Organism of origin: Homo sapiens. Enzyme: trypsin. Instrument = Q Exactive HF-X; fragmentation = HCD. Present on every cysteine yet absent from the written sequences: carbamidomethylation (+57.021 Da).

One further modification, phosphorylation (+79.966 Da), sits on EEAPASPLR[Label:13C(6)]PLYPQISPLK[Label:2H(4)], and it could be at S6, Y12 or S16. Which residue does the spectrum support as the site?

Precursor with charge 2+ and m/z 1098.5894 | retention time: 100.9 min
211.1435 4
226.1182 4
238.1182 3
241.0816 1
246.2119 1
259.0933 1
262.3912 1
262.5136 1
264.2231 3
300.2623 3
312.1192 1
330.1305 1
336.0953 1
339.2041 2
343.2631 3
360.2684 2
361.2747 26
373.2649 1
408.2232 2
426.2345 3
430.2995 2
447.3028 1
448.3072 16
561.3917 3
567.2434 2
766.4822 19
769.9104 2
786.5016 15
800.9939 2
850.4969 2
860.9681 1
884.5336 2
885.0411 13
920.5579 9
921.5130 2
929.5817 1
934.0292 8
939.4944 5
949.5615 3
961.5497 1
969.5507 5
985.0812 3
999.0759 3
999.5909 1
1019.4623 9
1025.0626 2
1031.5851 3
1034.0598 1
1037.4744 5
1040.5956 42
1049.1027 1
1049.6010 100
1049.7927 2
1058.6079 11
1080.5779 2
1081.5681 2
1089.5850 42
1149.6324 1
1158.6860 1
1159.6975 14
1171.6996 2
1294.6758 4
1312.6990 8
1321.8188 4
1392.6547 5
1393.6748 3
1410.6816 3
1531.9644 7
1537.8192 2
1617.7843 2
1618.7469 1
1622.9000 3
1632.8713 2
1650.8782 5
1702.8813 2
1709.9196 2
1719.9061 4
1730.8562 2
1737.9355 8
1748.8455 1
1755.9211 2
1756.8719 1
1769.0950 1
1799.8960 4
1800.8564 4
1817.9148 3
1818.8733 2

The peptide is EEAPAS[Phospho]PLR[Label:13C(6)]PLYPQISPLK[Label:2H(4)], with the modification on S6. Checked against y13++ at 766.4822, y10 at 1159.6975 and y13 at 1531.9644: S6 fits, no fit for Y12. Supporting ion data: y4 at 448.3072, y13++ at 766.4822 and y7 at 786.5016. Fit: S6, not S16.

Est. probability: 99%
Assignments: y2 264.2231, y3 361.2747, y4 448.3072, y5 561.3917, y7 786.5016, y8 949.5615, y10 1159.6975, y11 1321.8188, y13 1531.9644, y13++ 766.4822, y16++ 934.0292, y17++ 969.5507, y18++ 1034.0598, b2 259.0933, b3 330.1305, b9 1037.4744, b12 1410.6816, b15 1748.8455, y2-H2O 246.2119, y3-H2O 343.2631, y4-H2O 430.2995, y14-H3PO4++ 800.9939, y16-H3PO4 1769.0950, y16-H3PO4++ 885.0411, y17-H3PO4++ 920.5579, y18-H3PO4++ 985.0812, y18-H2O++ 1025.0626, b2-H2O 241.0816, b3-H2O 312.1192, b6-H3PO4 567.2434, b9-H3PO4 939.4944, b9-H2O 1019.4623, b11-H3PO4 1149.6324, b12-H3PO4 1312.6990, b12-H2O 1392.6547, b14-H3PO4 1537.8192, b14-H2O 1617.7843, b14-NH3 1618.7469, b15-H3PO4 1650.8782, b15-H2O 1730.8562, b16-H3PO4 1737.9355, b16-H2O 1817.9148, b16-NH3 1818.8733, prec-H3PO4++ 1049.6010, prec-H2O++ 1089.5850, internal-PL 211.1435, internal-PQ 226.1182, internal-PAS[Phospho] 336.0953, internal-PQI 339.2041, internal-PLR[Label:13C(6)] 373.2649, internal-PQIS 426.2345